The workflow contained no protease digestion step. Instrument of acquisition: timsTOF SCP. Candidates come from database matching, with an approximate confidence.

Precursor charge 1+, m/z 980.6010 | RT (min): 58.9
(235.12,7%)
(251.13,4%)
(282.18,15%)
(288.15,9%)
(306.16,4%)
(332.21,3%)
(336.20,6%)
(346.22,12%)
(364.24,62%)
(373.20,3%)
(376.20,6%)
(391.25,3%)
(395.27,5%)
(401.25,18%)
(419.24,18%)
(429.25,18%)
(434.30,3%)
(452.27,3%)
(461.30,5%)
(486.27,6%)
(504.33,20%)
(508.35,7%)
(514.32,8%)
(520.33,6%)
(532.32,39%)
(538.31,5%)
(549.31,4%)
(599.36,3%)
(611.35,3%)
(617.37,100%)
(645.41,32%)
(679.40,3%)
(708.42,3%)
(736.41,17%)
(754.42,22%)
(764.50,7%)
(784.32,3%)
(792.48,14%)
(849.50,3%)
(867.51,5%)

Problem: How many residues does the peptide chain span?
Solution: A total of 9 residues.

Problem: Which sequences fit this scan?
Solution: LLHPAIFGL, probability 99%

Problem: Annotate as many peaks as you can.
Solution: internal-HP 235.12, internal-PAI 282.18, internal-HPA 306.16, y3+ 336.20, b3+ 364.24, internal-LHPA 419.24, internal-PAIF 429.25, b4+ 461.30, internal-PAIFG 486.27, a5+ 504.33, b5-H2O+ 514.32, y5+ 520.33, b5+ 532.32, y6+ 617.37, b6+ 645.41, y7+ 754.42, b7+ 792.48, b8+ 849.50, y8+ 867.51

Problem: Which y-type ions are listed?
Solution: y3, y5, y6, y7 and y8.

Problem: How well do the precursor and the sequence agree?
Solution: Calculated m/z: 980.5928; error: +8.4 ppm.

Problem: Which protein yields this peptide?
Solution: Cystic fibrosis transmembrane conductance regulator (CFTR, P13569), residues 137 to 145.